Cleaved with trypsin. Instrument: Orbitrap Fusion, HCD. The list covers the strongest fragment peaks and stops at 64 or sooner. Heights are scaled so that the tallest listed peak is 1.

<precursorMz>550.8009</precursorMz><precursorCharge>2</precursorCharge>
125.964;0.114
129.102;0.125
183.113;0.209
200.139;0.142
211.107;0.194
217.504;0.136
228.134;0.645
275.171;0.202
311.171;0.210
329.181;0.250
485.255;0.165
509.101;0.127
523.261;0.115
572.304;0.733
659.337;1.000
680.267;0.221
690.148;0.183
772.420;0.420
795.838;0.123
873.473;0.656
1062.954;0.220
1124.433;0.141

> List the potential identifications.
#1 LNTLSPAEGAK [0.99]

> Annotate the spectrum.
275.171,y3
572.304,y6
659.337,y7
772.420,y8
873.473,y9
228.134,b2
329.181,b3
129.102,y1-H2O
485.255,y10-H2O²⁺
211.107,b2-NH3
311.171,b3-H2O
200.139,a2

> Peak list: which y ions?
y3, y6, y7, y8 and y9.

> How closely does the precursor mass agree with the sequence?
Theoretical m/z 550.8009; mass error -0.1 ppm.